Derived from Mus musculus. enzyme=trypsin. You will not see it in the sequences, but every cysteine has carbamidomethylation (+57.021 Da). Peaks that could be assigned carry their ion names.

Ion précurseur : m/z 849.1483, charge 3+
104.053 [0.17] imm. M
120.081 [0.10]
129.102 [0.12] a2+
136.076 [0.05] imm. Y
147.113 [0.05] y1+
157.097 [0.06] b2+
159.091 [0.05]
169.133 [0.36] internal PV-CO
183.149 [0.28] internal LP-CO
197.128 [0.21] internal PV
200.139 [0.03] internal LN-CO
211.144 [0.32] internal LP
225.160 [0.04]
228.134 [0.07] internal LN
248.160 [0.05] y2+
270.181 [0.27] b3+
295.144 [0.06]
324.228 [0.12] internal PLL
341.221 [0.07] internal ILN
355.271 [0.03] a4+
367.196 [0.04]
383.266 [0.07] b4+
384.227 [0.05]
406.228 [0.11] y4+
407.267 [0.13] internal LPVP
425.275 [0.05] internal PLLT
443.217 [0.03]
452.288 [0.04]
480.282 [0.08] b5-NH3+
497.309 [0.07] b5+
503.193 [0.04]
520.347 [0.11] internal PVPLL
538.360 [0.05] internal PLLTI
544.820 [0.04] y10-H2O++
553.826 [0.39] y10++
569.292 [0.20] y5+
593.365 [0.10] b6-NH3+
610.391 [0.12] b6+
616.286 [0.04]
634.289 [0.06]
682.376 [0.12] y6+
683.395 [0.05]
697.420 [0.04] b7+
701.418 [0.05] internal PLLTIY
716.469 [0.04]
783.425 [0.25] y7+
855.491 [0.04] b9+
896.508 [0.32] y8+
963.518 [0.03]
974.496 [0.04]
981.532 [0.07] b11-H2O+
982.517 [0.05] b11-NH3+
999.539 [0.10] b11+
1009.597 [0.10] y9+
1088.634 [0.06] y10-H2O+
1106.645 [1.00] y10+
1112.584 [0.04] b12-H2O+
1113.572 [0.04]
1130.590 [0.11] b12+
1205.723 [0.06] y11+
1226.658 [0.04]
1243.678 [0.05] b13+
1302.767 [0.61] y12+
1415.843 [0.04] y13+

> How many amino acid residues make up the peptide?
25 residues long.

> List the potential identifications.
1) GVILNISSASGMLPVPLLTIYSATK 99%

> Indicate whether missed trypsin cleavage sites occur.
No.

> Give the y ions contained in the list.
y1, y2, y4, y5, y6, y7, y8, y9, y10, y11, y12 and y13.

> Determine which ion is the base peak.
m/z 1106.645 is y10+: the last 10 residues (PLLTIYSATK), charge 1+.

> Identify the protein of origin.
Very-long-chain 3-oxoacyl-CoA reductase (Hsd17b12, O70503), residues 182 to 206.